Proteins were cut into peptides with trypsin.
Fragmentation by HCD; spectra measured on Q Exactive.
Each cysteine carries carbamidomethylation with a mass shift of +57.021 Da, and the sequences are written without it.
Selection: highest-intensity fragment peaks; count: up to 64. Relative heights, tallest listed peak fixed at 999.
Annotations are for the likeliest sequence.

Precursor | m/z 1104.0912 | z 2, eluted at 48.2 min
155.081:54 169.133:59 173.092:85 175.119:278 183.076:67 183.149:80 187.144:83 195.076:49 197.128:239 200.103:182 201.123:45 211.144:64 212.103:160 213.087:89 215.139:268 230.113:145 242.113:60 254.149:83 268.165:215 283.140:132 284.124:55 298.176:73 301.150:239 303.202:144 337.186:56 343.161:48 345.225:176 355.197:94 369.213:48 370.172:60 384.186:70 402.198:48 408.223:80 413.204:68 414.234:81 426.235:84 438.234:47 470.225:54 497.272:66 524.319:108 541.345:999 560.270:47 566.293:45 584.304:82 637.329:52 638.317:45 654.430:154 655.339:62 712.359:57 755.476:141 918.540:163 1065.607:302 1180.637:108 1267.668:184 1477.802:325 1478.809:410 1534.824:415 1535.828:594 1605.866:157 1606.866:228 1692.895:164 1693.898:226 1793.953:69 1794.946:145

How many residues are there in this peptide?
A total of 21 residues.

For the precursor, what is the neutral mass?
(m/z − 1.00728) × 2 = 2206.168 Da.

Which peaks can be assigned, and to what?
175.119 y1 +R, 345.225 y3 +GI, 541.345 y5 +PV, 654.430 y6 +L, 755.476 y7 +T, 918.540 y8 +Y, 1065.607 y9 +F, 1180.637 y10 +D, 1267.668 y11 +S, 1477.802 y13 +PL, 1534.824 y14 +G, 1605.866 y15 +A, 1692.895 y16 +S, 1793.953 y17 +T, 215.139 b2 +LT, 414.234 b4 +AQ, 524.319 y5-NH3, 197.128 b2-H2O, 268.165 b3-H2O, 497.272 b5-H2O, 584.304 b6-H2O, 655.339 b7-H2O, 712.359 b8-H2O, 187.144 a2, 155.081 int(GP), 173.092 int(TA), 183.149 int(PL-CO), 200.103 int(AQ), 201.123 int(LS), 211.144 int(PL), 212.103 int(QT-H2O), 230.113 int(QT), 254.149 int(PVG), 283.140 int(TAQ-H2O), 298.176 int(PLS), 301.150 int(TAQ), 355.197 int(GPLS), 402.198 int(TAQT), 413.204 int(PLSD), 560.270 int(PLSDF), 1478.809 y13 13C, 1535.828 y14 13C, 1606.866 y15 13C, 1693.898 y16 13C, 1794.946 y17 13C

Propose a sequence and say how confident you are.
LTAQTSAGPLSDFYTLPVGIR
Confidence: confident